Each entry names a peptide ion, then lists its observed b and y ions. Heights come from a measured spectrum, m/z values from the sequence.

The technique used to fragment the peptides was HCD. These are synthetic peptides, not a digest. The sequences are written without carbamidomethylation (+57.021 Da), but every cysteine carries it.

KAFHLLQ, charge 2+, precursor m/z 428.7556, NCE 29
147.0764[1.00] "y(1)+",200.1394[0.02] "b(2)+",242.6370[0.02] "b(4)++",260.1605[0.29] "y(2)+",299.1790[0.11] "b(5)++",329.1896[0.02] "y(5)++"
347.2078[0.07] "b(3)+",355.7210[0.11] "b(6)++",373.2445[0.02] "y(3)+",484.2667[0.25] "b(4)+",510.3035[0.07] "y(4)+",597.3508[0.33] "b(5)+"
657.3719[0.04] "y(5)+",710.4348[0.24] "b(6)+"

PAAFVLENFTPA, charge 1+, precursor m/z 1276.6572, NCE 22
169.0972[0.01] "b(2)+",187.1077[0.01] "y(2)+",240.1343[0.01] "b(3)+",288.1554[0.01] "y(3)+",387.2027[0.03] "b(4)+",486.2711[0.08] "b(5)+"
549.2667[0.01] "y(5)+",599.3552[0.12] "b(6)+",678.3093[0.01] "y(6)+",728.3978[0.19] "b(7)+",791.3934[0.03] "y(7)+",842.4407[0.12] "b(8)+"
890.4618[0.02] "y(8)+",989.5091[0.35] "b(9)+",1037.5303[0.01] "y(9)+",1090.5568[1.00] "b(10)+",1108.5674[0.01] "y(10)+",1187.6095[0.02] "b(11)+"

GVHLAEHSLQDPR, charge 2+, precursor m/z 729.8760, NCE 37
175.1190[0.15] "y(1)+",272.1717[1.00] "y(2)+",294.1561[0.23] "b(3)+",407.2401[0.03] "b(4)+",478.2773[0.03] "b(5)+",607.3198[0.04] "b(6)+"
1052.5120[0.05] "y(9)+",1187.5803[0.05] "b(11)+"

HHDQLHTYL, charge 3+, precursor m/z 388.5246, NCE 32
132.1019[0.42] "y(1)+",138.0662[0.08] "b(2)++",195.5797[0.05] "b(3)++",259.6089[0.08] "b(4)++",275.1251[0.49] "b(2)+",295.1652[0.04] "y(2)+"
316.1510[0.06] "b(5)++",384.6805[0.51] "b(6)++",390.1520[0.12] "b(3)+",435.2043[0.25] "b(7)++",518.2106[0.29] "b(4)+",631.2947[1.00] "b(5)+"
768.3536[0.03] "b(6)+"

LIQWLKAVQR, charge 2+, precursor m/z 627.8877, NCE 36
175.1190[0.23] "y(1)+",227.1754[0.25] "b(2)+",301.1927[0.04] "y(5)++",303.1775[0.09] "y(2)+",355.2340[0.39] "b(3)+",357.7347[0.04] "y(6)++"
402.2459[0.15] "y(3)+",427.2683[0.01] "b(7)++",450.7743[0.14] "y(7)++",473.2831[0.48] "y(4)+",514.8036[0.17] "y(8)++",541.3133[0.12] "b(4)+"
571.3456[0.16] "y(9)++",601.3780[0.78] "y(5)+",654.3973[0.01] "b(5)+",714.4621[0.78] "y(6)+",853.5294[0.02] "b(7)+",900.5414[1.00] "y(7)+"
1028.6000[0.70] "y(8)+",1141.6841[0.03] "y(9)+"

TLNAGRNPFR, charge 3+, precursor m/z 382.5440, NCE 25
175.1190[0.03] "y(1)+",210.1237[0.01] "y(3)++",215.1390[0.05] "b(2)+",267.1452[0.01] "y(4)++",322.1874[0.01] "y(2)+",329.1819[0.01] "b(3)+"
345.1957[0.01] "y(5)++",373.7065[0.03] "y(6)++",400.2191[0.01] "b(4)+",409.2250[0.09] "y(7)++",419.2401[0.02] "y(3)+",457.2405[0.01] "b(5)+"
466.2465[1.00] "y(8)++",486.2565[0.01] "b(9)++",522.7885[0.15] "y(9)++",533.2831[0.01] "y(4)+",613.3416[0.01] "b(6)+"

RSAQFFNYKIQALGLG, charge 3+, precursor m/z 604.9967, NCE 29
189.1234[0.25] "y(2)+",246.1448[0.13] "y(3)+",359.2289[0.04] "y(4)+",369.1901[0.05] "b(6)++",443.2361[0.23] "b(4)+",590.3045[0.41] "b(5)+"
628.3328[0.11] "b(10)++",692.3621[0.15] "b(11)++",727.8806[0.68] "b(12)++",737.3729[0.28] "b(6)+",784.4226[0.09] "b(13)++",812.9333[1.00] "b(14)++"
851.4158[0.24] "b(7)+",962.5670[0.04] "y(9)+",1014.4792[0.38] "b(8)+"

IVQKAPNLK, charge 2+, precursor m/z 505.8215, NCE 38
147.1128[0.20] "y(1)+",213.1598[0.18] "b(2)+",260.1969[0.14] "y(2)+",335.7159[0.03] "y(6)++",341.2183[0.05] "b(3)+",374.2398[0.09] "y(3)+"
399.7452[0.03] "y(7)++",449.2794[0.08] "y(8)++",469.3133[0.01] "b(4)+",471.2926[1.00] "y(4)+",540.3504[0.06] "b(5)+",542.3297[0.60] "y(5)+"
670.4246[0.45] "y(6)+",751.4461[0.04] "b(7)+",798.4832[0.23] "y(7)+",897.5516[0.11] "y(8)+"